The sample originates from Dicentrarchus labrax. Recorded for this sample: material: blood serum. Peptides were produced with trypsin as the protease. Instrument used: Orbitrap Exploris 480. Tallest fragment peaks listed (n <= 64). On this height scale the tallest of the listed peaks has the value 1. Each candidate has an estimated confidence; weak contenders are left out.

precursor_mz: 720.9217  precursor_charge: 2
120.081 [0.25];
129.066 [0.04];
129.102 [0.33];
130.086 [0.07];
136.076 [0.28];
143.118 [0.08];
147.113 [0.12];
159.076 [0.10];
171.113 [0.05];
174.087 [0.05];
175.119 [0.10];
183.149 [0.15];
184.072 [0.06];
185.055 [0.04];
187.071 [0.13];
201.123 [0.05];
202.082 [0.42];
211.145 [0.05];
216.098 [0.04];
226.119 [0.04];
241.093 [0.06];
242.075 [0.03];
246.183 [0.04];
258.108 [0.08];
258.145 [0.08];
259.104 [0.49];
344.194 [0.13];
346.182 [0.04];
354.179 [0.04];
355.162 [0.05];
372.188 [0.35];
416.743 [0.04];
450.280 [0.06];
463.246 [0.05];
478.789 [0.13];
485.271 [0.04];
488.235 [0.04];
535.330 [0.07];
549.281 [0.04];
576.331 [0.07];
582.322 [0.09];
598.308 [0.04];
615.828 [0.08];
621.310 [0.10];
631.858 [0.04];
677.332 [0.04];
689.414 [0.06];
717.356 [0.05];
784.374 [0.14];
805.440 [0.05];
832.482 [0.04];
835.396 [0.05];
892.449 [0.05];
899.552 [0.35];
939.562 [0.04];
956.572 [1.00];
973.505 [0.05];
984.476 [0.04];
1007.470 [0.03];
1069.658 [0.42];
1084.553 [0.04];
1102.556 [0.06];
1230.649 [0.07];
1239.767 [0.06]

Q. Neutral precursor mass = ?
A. 1439.829 Da, found by subtracting 1.00728 from the m/z and multiplying the difference by 2.

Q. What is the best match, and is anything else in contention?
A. NSGLIGPLIIC[+57.0215]KR
Probability: 99%

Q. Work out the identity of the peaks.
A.
  175.12 y1 +R
  463.25 y3 +C[+57.0215]K
  576.33 y4 +I
  689.41 y5 +I
  899.55 y7 +PL
  450.28 y7²⁺
  956.57 y8 +G
  478.79 y8²⁺
  1069.66 y9 +I
  535.33 y9²⁺
  1239.77 y11 +GL
  202.08 b2 +NS
  259.10 b3 +G
  372.19 b4 +L
  485.27 b5 +I
  184.07 b2-H2O
  185.06 b2-NH3
  241.09 b3-H2O
  242.08 b3-NH3
  354.18 b4-H2O
  355.16 b4-NH3
  174.09 a2
  344.19 a4
  143.12 internal GL-CO
  171.11 internal GL
  183.15 internal PL-CO
  211.15 internal PL
  258.15 internal SGL

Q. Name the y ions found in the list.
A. y1, y3, y4, y5, y7, y8, y9 and y11.

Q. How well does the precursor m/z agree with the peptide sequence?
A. +0.4 ppm, based on a calculated m/z of 720.9214.

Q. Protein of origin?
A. Hephaestin (cp, A0A8C4EIT7), residues 194 to 206.

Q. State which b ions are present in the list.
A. b2, b3, b4 and b5.